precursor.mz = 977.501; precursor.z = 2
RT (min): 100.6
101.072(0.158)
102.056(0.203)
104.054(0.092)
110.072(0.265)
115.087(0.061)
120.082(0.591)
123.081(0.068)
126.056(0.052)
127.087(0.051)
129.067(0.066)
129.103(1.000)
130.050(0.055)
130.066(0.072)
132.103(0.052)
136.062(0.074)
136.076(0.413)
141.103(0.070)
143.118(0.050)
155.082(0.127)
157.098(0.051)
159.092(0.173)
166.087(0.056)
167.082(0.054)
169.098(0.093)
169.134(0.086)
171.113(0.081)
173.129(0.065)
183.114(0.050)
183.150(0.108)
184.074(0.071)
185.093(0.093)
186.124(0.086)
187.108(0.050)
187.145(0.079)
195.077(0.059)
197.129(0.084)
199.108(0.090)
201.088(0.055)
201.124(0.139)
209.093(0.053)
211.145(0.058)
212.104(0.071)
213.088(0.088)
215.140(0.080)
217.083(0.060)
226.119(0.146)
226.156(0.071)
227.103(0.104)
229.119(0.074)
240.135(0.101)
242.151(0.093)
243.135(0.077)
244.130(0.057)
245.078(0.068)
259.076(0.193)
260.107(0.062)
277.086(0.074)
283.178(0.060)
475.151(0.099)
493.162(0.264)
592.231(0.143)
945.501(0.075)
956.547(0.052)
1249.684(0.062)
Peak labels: y(1) +F = 166.087; y(12) = 1249.684; b(1) +(+42.01)-S = 130.050; b(2) +M(+15.99) = 277.086; b(4) +TD = 493.162; b(5) +V = 592.231; b(2)-CH4SO = 213.088; b(2)-H2O = 259.076; b(4)-H2O = 475.151; a(1) = 102.056; parent-CH4SO^2 = 945.501; internal AIG = 242.151; immonium M = 104.054; immonium F = 120.082
Sequence: (+42.01)-SM(+15.99)TDVLSAEDIKKAIGAF
Confidence: 90%
Modifications: acetylation on the N-terminus and oxidation on M2; Chemical formula: C85H140N20O30S; Theoretical neutral mass: 1952.9765 Da; From protein: Parvalbumin alpha (Pvalb, P32848); Location: 2-19; Organism: Mus musculus; Residues the ladder does not order: T3-D4, S7-A17

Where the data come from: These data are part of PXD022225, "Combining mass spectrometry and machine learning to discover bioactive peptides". Biological source: Mus musculus. Conditions of this sample: material: brain; strain: C57BL/KS; genotype: Lepr db/+; health: lean control; time: age 15 weeks. There was no protease digestion in this experiment. Fragmentation method: HCD.